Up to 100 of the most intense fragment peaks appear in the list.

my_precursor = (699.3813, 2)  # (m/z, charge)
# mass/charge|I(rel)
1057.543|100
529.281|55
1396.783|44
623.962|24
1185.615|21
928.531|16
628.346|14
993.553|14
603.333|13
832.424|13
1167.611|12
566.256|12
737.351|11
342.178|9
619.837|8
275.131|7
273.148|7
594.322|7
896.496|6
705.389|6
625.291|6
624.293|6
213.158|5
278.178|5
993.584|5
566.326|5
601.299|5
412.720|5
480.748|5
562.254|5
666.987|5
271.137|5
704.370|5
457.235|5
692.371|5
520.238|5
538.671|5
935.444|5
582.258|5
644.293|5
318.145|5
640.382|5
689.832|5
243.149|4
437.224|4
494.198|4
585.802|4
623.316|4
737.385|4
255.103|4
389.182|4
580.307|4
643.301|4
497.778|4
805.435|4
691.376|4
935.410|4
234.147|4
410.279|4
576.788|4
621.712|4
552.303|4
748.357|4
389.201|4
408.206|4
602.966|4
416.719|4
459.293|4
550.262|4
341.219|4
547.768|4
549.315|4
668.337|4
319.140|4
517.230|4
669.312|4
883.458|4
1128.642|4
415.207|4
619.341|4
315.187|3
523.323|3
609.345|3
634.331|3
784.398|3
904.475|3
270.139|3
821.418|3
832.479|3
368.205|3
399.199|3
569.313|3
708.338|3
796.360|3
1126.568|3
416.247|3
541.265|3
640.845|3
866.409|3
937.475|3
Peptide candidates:
  VLQPGAQTPM(ox)LAR: high, 99%
Modified residues: oxidation on M10 | Formula: C60H104N18O18S | Calculated monoisotopic mass: 1396.7497 Da | Share of listed intensity explained: 35% | Bond coverage: 6 of 12 | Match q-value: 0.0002 | Protein: Catalase (katA, P0A327) | Neutral mass: 1396.748 Da | Stretches of unproven order: V1-L2, G5-A6, P9-R13
Peak identities: 1057.543 is y10, 529.281 is y10^2+, 1185.615 is y11, 603.333 is y5, 832.424 is y7, 1167.611 is y11-18, 896.496 is y9-64, 213.158 is b2, 566.326 is b6, 480.748 is y9^2+, 704.370 is y6, 408.206 is y7-17^2+, 416.719 is y7^2+, 341.219 is b3, 640.845 is y12-18^2+

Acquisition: The sample originates from Brucella abortus. The sample: material: cell lysate; extract: Strep-tag affinity pull-down of MpcA (MagStrep XT beads). The sample was digested using trypsin. Run on timsTOF Pro.